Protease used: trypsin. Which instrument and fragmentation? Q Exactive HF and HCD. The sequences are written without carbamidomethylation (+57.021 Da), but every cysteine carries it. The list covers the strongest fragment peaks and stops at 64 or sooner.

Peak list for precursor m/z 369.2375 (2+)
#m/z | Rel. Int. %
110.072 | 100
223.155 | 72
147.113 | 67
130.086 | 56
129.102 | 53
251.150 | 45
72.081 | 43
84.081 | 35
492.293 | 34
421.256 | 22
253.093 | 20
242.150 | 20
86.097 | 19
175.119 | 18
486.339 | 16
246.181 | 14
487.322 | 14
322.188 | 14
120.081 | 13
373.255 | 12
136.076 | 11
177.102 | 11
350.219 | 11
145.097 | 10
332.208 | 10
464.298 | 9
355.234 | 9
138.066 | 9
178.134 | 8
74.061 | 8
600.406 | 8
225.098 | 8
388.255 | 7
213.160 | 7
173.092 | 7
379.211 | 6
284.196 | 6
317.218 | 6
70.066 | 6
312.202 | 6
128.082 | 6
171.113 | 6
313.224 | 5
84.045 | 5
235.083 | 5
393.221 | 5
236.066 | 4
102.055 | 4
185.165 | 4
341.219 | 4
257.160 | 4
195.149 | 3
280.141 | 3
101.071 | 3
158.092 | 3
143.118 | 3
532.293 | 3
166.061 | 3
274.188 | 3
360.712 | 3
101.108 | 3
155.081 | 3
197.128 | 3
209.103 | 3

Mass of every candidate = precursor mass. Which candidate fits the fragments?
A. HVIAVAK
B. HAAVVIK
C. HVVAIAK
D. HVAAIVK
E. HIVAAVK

E fits best. Matched b and y fragment ions: 6 for A, 5 for B, 2 for C, 5 for D and 10 for E.

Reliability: 99%
Fragment matches:
mz,ion
72.081,imm(V)
84.081,imm(K-NH3)
86.097,imm(L/I)
101.108,imm(K)
110.072,imm(H)
129.102,y1-H2O
130.086,y1-NH3
143.118,internal VA-CO
147.113,y1
171.113,internal VA
185.165,internal IV-CO
213.160,internal IV
223.155,a2
242.150,internal VAA
246.181,y2
251.150,b2
284.196,internal IVA
317.218,y3
332.208,b3-H2O
341.219,internal VAAV
350.219,b3
355.234,internal IVAA
388.255,y4
421.256,b4
464.298,a5
487.322,y5
492.293,b5
600.406,y6